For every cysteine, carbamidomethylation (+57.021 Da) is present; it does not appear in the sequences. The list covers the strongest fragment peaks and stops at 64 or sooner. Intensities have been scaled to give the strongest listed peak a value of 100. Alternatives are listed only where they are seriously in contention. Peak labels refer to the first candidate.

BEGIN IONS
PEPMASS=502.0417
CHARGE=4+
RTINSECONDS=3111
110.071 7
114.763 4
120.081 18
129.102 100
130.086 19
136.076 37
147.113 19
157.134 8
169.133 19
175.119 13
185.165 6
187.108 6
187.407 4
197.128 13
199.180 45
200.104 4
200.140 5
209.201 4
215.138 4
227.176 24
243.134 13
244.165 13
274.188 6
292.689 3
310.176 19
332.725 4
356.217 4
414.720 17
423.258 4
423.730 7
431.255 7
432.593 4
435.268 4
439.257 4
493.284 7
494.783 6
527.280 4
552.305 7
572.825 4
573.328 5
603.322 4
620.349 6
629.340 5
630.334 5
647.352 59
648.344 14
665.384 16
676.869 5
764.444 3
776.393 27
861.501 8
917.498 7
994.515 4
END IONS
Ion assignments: 147.11: y1 +K | 310.18: y2 +Y | 423.26: y3 +L | 552.31: y4 +E | 665.38: y5 +I | 764.44: y6 +V | 861.50: y7 +P | 431.26: y7 2+ | 603.32: b4 | 423.73: b6 2+ +KD | 572.83: b9 2+ +VAK | 620.35: b15 3+ | 129.10: y1-H2O | 130.09: y1-NH3 | 414.72: b6-H2O 2+ | 356.22: IEL internal | 136.08: Imm-Y | 573.33: b9 2+ M+1
Peptide candidates:
#1 [+42.0106]-LRQYKDVAKPVIELYK, moderate, 70%

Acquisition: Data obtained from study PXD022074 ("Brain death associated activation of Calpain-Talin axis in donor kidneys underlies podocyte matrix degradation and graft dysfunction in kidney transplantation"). The origin of the sample is Homo sapiens. Sample details: run type: fraction series; material: kidney cortex biopsy, pooled; fraction: gel slice 19. The digesting enzyme was trypsin. Source instrument: Q Exactive HF.